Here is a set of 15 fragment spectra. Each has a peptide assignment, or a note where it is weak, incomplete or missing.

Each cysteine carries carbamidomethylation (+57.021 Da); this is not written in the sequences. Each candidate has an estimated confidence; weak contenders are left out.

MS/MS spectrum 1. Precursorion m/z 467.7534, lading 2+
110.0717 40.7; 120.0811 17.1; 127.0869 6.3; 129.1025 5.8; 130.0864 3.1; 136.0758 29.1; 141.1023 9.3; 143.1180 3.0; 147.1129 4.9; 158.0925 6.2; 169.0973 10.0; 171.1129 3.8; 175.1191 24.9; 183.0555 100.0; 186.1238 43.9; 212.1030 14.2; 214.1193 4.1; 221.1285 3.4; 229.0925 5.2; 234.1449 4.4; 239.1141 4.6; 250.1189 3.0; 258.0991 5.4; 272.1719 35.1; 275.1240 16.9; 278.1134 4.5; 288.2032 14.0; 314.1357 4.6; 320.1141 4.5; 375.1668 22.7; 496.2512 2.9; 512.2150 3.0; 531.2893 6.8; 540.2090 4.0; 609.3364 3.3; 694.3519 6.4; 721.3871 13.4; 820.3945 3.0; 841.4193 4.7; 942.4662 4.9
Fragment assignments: {"y1": 147.1129, "y2": 234.1449, "y6": 721.3871, "b2": 214.1193, "y1-H2O": 129.1025, "y1-NH3": 130.0864, "a2": 186.1238, "PNY internal": 375.1668, "imm. Y": 136.0758}
What it could be: {"NVPNYISK": "40%"}

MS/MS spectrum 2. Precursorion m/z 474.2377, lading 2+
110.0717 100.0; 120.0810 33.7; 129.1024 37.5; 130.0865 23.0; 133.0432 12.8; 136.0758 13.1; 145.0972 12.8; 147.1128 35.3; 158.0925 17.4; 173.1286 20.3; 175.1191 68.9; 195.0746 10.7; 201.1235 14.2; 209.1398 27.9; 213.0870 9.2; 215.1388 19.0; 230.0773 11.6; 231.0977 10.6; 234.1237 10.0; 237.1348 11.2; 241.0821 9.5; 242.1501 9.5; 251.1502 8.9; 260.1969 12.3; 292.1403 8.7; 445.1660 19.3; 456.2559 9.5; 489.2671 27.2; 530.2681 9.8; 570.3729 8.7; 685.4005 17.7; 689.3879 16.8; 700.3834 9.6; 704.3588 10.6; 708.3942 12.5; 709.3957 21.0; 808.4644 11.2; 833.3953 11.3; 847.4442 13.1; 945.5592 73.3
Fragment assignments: -
What it could be: unidentified

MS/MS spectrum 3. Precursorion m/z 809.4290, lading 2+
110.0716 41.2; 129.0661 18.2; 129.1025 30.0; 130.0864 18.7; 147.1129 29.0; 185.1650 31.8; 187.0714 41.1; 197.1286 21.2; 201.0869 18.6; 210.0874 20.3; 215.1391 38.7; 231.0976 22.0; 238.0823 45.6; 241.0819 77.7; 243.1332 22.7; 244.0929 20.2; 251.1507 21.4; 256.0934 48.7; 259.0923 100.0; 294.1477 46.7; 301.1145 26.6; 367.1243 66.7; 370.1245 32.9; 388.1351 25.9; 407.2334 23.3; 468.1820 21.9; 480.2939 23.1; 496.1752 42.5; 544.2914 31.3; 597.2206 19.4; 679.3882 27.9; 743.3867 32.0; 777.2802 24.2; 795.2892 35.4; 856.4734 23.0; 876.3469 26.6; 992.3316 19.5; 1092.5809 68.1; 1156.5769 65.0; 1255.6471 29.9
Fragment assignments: {"y1": 147.1129, "y2": 294.1477, "y3": 407.2334, "b2": 201.0869, "y1-H2O": 129.1025, "y1-NH3": 130.0864}
What it could be: {"EAVGIQINGLSELM[Oxidation]K": "40%"}

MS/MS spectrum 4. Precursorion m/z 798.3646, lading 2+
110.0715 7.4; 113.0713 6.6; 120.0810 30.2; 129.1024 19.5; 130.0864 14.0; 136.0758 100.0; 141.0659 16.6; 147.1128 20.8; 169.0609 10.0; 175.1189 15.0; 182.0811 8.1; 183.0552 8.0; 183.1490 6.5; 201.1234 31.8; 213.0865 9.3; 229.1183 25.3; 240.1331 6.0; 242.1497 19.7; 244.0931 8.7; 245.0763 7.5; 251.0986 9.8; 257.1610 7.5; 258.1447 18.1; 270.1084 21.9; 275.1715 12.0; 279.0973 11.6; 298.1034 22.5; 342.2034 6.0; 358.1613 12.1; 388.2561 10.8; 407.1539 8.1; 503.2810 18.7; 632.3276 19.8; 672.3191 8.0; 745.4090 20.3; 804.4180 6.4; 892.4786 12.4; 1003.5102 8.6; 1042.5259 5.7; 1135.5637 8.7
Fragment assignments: -
What it could be: not identified

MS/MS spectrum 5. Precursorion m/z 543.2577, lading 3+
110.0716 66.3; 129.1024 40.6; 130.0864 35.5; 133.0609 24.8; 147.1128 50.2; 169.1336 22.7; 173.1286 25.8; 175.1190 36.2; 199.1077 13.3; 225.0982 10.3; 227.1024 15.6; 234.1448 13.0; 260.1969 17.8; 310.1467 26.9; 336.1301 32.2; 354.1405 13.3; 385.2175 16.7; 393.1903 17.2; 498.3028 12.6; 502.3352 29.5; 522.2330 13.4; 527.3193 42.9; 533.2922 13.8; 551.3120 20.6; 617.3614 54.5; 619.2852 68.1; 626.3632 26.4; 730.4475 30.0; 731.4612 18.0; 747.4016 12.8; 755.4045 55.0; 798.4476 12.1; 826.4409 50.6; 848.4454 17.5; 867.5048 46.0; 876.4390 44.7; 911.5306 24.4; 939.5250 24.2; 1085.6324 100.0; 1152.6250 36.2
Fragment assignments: {"y1": 147.1128, "y2": 234.1448, "y5": 527.3193, "y1-H2O": 129.1024, "y1-NH3": 130.0864, "imm. H": 110.0716}
What it could be: {"WYHQMPEEPPVSK": "80%"}

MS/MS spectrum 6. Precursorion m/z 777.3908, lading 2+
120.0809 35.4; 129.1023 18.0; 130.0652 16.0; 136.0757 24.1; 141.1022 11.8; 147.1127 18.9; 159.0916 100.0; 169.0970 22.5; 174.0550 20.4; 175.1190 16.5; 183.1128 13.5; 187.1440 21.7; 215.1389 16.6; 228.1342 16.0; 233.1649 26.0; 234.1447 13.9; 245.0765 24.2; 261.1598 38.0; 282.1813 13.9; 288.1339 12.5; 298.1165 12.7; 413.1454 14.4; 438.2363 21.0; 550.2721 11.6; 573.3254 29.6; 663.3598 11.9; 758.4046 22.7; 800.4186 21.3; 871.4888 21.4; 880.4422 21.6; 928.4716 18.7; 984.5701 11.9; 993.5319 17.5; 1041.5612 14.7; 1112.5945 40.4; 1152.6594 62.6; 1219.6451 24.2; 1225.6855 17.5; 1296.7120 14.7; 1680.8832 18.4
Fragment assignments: -
What it could be: unknown

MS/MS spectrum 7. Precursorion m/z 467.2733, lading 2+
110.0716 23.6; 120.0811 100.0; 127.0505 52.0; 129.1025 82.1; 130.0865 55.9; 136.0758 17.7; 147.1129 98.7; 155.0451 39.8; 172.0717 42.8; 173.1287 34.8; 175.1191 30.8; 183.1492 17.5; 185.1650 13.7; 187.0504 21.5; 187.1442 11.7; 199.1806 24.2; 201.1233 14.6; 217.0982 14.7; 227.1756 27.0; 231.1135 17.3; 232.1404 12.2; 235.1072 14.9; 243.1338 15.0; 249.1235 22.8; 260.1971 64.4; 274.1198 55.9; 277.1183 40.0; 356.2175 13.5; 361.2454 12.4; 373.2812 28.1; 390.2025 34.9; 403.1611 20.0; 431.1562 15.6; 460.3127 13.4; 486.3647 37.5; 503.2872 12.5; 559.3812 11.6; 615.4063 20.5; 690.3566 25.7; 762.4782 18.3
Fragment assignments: {"y1": 147.1129, "y2": 260.1971, "y3": 373.2812, "y4": 486.3647, "y5": 615.4063, "y6": 762.4782, "b2": 172.0717, "y1-H2O": 129.1025, "y1-NH3": 130.0865, "b2-NH3": 155.0451, "b4-NH3": 431.1562, "IL-CO internal": 199.1806, "IL internal": 227.1756, "EI internal": 243.1338, "FE-CO internal": 249.1235, "FE internal": 277.1183, "EIL internal": 356.2175, "FEI internal": 390.2025, "FEIL internal": 503.2872, "imm. F": 120.0811}
What it could be: {"GNFEILIK": "50%", "GNFEILLK": "45%"}

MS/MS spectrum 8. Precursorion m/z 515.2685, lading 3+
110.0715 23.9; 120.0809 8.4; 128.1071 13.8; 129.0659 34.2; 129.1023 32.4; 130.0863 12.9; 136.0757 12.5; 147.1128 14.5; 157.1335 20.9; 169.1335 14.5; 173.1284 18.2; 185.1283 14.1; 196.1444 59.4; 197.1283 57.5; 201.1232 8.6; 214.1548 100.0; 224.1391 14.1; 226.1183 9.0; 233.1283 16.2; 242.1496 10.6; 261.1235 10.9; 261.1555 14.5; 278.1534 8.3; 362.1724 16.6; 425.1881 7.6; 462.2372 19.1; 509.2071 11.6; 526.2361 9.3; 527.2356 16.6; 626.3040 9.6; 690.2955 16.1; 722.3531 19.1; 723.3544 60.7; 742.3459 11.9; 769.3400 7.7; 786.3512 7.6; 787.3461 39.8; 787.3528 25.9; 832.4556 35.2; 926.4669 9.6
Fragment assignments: {"y1": 147.1128, "y2": 261.1555, "y7": 832.4556, "b2": 201.1232, "y1-H2O": 129.1023, "y1-NH3": 130.0863, "a2": 173.1284, "imm. H": 110.0715, "imm. Y": 136.0757}
What it could be: {"VTTLCHPPTYLNK": "80%"}

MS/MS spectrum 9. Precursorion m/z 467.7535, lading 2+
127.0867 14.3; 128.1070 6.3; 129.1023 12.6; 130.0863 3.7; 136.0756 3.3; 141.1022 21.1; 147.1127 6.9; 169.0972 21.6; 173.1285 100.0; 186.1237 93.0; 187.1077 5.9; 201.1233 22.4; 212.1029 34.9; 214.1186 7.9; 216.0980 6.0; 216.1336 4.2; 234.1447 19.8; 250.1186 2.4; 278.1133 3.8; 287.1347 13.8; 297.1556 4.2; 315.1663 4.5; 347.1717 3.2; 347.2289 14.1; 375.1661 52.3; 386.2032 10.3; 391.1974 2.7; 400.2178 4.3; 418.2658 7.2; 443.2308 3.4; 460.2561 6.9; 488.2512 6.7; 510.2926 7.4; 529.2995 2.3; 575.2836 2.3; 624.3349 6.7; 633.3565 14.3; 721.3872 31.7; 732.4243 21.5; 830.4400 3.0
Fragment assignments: {"y1": 147.1127, "y2": 234.1447, "y3": 347.2289, "y4": 510.2926, "y5": 624.3349, "y6": 721.3872, "b2": 214.1186, "y1-H2O": 129.1023, "y1-NH3": 130.0863, "y2-H2O": 216.1336, "a2": 186.1237, "PNY internal": 375.1661, "NYI internal": 391.1974, "PNYI internal": 488.2512, "PNYIS internal": 575.2836, "imm. Y": 136.0756}
What it could be: {"NVPNYISK": "98%"}
Formula: C42H67N11O13
Monoisotopic mass: 933.4920 Da
Stretches of unproven order: N1-V2

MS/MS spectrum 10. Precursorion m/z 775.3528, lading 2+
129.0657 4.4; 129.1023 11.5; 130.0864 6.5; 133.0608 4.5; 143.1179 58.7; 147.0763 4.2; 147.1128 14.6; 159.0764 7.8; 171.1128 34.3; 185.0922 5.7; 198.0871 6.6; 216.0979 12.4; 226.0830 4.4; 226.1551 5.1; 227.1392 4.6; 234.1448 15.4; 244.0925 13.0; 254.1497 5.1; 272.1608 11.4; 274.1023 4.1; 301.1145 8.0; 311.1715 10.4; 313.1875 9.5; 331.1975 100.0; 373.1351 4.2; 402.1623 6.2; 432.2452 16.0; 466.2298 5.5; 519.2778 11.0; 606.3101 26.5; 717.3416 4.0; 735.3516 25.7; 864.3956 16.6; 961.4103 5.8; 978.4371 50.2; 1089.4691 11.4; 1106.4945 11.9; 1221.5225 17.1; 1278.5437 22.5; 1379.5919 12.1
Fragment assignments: -
What it could be: unassigned

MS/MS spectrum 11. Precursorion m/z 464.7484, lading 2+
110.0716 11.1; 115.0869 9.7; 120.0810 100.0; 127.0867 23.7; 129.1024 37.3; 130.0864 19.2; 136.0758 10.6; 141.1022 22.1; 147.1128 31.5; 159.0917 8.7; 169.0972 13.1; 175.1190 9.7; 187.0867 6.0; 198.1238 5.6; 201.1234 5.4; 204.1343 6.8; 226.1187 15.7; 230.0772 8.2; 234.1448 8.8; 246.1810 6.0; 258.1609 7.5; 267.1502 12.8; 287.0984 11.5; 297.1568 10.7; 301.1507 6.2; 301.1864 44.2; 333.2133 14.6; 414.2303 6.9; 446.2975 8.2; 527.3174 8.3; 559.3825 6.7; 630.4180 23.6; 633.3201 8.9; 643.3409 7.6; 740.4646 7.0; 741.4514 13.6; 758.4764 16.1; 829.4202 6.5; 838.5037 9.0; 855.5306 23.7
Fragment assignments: -
What it could be: unassigned

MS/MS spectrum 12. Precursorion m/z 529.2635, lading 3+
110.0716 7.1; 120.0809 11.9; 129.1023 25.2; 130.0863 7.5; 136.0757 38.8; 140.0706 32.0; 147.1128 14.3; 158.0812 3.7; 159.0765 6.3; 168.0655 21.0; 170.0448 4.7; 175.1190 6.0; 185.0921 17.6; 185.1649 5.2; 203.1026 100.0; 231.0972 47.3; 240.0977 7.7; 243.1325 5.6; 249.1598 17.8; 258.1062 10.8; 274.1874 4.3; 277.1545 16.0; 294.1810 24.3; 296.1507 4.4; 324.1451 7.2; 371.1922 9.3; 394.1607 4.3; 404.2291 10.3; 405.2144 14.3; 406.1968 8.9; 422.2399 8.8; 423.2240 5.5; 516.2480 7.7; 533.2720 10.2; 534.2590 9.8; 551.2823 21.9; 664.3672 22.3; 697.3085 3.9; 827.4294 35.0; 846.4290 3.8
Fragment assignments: -
What it could be: unassigned

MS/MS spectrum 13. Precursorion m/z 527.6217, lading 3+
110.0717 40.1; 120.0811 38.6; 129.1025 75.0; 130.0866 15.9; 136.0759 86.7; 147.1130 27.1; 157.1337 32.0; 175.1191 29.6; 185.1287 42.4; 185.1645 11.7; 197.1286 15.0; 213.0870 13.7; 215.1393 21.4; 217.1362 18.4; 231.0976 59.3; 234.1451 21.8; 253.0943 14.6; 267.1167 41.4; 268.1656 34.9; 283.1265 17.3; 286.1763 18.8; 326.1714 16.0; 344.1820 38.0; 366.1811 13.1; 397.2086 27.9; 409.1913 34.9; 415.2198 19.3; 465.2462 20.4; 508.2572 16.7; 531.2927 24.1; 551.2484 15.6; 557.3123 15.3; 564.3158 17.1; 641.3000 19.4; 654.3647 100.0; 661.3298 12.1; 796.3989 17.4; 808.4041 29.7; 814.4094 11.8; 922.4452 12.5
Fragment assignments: -
What it could be: no reliable match

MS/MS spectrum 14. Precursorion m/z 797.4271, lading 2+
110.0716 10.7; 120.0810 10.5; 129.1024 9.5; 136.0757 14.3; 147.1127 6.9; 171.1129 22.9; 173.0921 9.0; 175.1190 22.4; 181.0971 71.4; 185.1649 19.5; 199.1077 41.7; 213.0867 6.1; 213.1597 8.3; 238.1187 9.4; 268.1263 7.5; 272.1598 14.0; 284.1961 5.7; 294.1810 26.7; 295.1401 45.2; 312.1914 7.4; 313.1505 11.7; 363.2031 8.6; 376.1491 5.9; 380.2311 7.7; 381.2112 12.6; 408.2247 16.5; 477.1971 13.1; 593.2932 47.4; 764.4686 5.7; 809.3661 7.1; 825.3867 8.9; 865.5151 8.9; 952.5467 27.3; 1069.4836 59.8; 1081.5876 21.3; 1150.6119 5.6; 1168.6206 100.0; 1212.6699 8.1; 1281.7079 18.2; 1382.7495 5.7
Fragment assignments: -
What it could be: none found

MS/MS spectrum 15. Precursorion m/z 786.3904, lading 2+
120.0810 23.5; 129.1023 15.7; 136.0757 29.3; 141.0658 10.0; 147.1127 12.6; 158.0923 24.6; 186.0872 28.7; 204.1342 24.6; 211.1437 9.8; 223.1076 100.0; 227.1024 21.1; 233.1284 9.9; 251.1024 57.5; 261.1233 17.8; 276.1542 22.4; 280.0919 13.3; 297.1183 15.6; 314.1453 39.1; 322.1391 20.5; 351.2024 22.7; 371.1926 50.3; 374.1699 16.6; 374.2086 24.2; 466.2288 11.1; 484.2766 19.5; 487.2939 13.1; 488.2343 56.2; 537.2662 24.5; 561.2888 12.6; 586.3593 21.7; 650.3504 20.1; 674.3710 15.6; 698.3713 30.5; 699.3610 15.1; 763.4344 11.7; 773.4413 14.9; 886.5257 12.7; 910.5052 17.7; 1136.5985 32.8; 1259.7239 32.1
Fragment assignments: -
What it could be: unassigned

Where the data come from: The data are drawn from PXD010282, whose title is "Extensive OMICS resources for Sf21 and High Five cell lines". The study's record names Spodoptera frugiperda and Trichoplusia ni. Digestion: trypsin. Note that fragments of known charge are reported as if singly charged.